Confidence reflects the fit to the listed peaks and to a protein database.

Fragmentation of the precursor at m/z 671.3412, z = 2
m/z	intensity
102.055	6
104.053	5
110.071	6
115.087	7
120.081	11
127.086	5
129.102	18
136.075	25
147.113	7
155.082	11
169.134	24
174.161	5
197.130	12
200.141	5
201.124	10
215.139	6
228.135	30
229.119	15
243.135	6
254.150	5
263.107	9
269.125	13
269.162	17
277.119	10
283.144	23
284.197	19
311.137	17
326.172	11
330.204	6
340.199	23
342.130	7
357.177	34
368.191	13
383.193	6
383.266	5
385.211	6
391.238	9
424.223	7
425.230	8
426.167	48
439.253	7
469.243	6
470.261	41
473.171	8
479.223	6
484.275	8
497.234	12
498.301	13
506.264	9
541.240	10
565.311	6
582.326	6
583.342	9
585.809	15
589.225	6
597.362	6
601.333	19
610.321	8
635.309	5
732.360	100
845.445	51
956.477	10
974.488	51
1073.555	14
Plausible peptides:
- GGGPVELPEDMLK	confident
Monoisotopic mass: 1340.6646 Da; Precursor error: +2.4 ppm; Share of listed intensity explained: 46%; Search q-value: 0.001; Observed mass: 1340.668 Da
Peak labels:
102.055 → imm(E)
104.053 → imm(M)
129.102 → y1-H2O
147.113 → y1
254.150 → int GPV
269.125 → b4
326.172 → int PVE
340.199 → a5
342.130 → int PED
368.191 → b5
383.193 → int GPVE
391.238 → y3
439.253 → int PVEL
469.243 → a6
473.171 → int PEDM
479.223 → b6-H2O
497.234 → b6
506.264 → y4
582.326 → a7
585.809 → y10++
610.321 → b7
635.309 → y5
732.360 → y6
845.445 → y7
956.477 → y8-H2O
974.488 → y8
1073.555 → y9

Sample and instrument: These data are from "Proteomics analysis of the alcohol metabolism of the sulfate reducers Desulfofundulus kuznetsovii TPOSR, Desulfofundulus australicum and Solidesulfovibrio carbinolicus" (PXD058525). The sample: organism: Desulfofundulus kuznetsovii; strain: TPOSR; material: cells; genotype: wild type; treatment: electron donor: butanol; dose: 5 mM; medium: sulfate basal medium with cobalt and vitamin B12; time: mid-exponential phase; setting: 55 °C. Proteins were subjected to digestion with trypsin. MS/MS on Orbitrap Exploris 480, fragmentation by HCD.